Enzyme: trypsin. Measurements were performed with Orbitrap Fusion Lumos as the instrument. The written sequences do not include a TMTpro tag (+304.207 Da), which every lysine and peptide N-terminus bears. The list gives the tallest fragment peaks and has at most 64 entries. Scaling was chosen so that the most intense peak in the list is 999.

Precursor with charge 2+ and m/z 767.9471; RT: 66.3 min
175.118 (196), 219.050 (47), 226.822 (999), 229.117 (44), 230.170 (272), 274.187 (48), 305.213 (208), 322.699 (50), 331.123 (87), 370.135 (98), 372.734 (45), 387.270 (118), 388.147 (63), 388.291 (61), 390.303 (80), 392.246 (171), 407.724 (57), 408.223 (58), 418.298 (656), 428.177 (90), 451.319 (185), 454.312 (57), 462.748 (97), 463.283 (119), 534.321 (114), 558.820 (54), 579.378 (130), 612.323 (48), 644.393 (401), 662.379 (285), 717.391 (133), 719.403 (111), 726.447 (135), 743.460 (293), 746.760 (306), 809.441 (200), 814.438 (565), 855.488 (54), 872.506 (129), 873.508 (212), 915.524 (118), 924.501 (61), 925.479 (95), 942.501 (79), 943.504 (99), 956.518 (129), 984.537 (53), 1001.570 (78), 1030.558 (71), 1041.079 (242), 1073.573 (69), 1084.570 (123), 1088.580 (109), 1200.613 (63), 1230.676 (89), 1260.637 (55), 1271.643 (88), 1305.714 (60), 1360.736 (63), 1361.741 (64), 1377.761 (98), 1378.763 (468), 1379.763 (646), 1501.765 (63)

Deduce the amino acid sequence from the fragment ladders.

The uncharged mass of the precursor at m/z 767.9471 (2+) is 1533.880 Da.

The y ladder begins at 19.018 (water plus a proton) and is read from the C-terminus:
y1 451.319: +432.301 = K(+304.21)
y2 579.378: +128.059 = Q
y3 726.447: +147.069 = F
y4 873.508: +147.061 = F
y5 1001.570: +128.062 = Q
MH+ exceeds the last y ion by 533.32, corresponding to tentatively Q + T, after taking off the terminal +304.21, order unknown

b-ion series, N-terminus onward, starting at 1.007 (a proton):
b1 392.246: +391.239 = S with the terminal +304.21
b2 463.283: +71.037 = A
b3 534.321: +71.038 = A
b4 662.379: +128.058 = Q
b5 809.441: +147.062 = F
b6 956.518: +147.077 = F
b7 1084.570: +128.052 = Q
Going from the last b ion to the whole peptide (MH+ minus water): 432.31 = K(+304.21)

SAAQFFQK, calculated mass 1533.880 Da, is the peptide that was matched.

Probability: 99%
Peak identities:
* 662.379 = b4
* 873.508 = y4
* 305.213 = tag ion
* 809.441 = b5
* 451.319 = y1
* 392.246 = b1
* 726.447 = y3
* 579.378 = y2
* 956.518 = b6
* 1084.570 = b7
* 463.283 = b2
* 534.321 = b3
* 1001.570 = y5